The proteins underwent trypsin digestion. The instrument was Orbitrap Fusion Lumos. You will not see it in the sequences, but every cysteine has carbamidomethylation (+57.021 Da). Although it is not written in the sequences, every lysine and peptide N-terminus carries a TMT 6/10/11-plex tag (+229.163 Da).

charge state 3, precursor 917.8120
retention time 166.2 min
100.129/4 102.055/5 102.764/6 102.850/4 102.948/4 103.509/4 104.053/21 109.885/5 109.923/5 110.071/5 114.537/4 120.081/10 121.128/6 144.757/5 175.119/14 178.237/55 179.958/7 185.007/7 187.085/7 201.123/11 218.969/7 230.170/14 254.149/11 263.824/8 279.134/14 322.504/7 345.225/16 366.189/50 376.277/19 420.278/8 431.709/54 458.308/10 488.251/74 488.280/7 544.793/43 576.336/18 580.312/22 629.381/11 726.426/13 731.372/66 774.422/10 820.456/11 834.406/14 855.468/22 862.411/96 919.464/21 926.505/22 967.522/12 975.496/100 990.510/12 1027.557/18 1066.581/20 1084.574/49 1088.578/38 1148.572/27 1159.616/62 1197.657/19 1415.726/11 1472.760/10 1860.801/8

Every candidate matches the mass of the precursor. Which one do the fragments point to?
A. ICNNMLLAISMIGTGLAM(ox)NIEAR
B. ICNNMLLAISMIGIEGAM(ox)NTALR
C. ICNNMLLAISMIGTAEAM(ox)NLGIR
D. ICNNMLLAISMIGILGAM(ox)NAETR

C, namely ICNNMLLAISMIGTAEAM(ox)NLGIR.

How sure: 99%
Fragment ions: 102.06 immonium E, 104.05 immonium M, 175.12 y1, 230.17 cleaved tag, 345.23 y3, 458.31 y4, 726.43 y7-CH4SO, 731.37 b4, 855.47 y8-CH4SO, 862.41 b5, 919.46 y8, 926.51 y9-CH4SO, 975.50 b6, 990.51 y9, 1027.56 y10-CH4SO, 1084.57 y11-CH4SO, 1088.58 b7, 1148.57 y11, 1159.62 b8, 1197.66 y12-CH4SO, 1415.73 y14-CH4SO, 1472.76 b11-H2O